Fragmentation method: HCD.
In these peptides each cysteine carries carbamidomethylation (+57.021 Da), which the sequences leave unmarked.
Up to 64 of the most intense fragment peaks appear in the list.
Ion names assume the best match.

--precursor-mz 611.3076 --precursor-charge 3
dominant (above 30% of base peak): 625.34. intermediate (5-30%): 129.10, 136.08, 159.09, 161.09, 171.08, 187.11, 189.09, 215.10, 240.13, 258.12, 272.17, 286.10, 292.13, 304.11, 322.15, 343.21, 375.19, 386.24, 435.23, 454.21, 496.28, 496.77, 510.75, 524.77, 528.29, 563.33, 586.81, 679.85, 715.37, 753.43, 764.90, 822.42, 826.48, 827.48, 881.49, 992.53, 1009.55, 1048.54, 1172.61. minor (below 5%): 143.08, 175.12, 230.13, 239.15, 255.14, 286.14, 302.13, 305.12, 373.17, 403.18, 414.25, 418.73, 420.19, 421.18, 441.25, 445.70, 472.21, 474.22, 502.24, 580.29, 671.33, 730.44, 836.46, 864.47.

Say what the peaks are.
{"136.08": "immonium Y", "159.09": "immonium W", "175.12": "y1", "230.13": "internal AW-CO", "255.14": "y2-NH3", "258.12": "internal AW", "272.17": "y2", "292.13": "internal YQ", "343.21": "y3", "375.19": "a4", "403.18": "b4", "420.19": "internal YQQ", "421.18": "internal AWY", "441.25": "y8^2", "474.22": "b5", "496.77": "y9-NH3^2", "528.29": "y5", "586.81": "y10^2", "625.34": "y6", "671.33": "y11-NH3^2", "679.85": "y11^2", "715.37": "y12^2", "753.43": "y7", "864.47": "y8-NH3", "881.49": "y8", "992.53": "y9-NH3", "1009.55": "y9", "1172.61": "y10"}

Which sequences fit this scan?
SSN(deam)LAWYQQKPGQAPR, probability 0.99